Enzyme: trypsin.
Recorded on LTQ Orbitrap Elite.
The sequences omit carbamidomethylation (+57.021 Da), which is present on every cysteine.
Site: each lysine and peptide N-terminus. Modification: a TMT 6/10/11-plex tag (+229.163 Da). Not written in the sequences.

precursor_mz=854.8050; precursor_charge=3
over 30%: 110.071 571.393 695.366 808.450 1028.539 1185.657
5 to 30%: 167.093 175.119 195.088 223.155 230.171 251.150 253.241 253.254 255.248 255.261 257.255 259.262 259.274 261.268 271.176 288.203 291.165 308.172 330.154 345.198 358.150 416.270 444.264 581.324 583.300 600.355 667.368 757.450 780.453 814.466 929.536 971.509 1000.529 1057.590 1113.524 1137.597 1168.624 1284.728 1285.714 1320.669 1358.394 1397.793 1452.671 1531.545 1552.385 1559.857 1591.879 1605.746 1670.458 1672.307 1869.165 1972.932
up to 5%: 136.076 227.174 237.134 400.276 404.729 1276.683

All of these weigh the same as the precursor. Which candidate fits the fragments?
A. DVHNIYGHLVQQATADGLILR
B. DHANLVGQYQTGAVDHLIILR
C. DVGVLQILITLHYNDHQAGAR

A fits best.

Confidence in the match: 0.99
Labelled peaks: 175.119 -> y1, 288.203 -> y2, 571.393 -> y5, 757.450 -> y7, 929.536 -> y9, 1057.590 -> y10, 1185.657 -> y11, 1284.728 -> y12, 1591.879 -> y15, 345.198 -> b1, 444.264 -> b2, 581.324 -> b3, 291.165 -> b3++, 695.366 -> b4, 808.450 -> b5, 404.729 -> b5++, 971.509 -> b6, 1028.539 -> b7, 583.300 -> b8++, 271.176 -> y2-NH3, 1168.624 -> y11-NH3, 416.270 -> a2, 667.368 -> a4, 780.453 -> a5, 167.093 -> internal GH-CO, 195.088 -> internal GH, 223.155 -> internal HL-CO, 227.174 -> internal LI, 237.134 -> internal VH, 251.150 -> internal HL, 308.172 -> internal GHL, 358.150 -> internal YGH, 110.071 -> immonium H, 136.076 -> immonium Y, 230.171 -> tag ion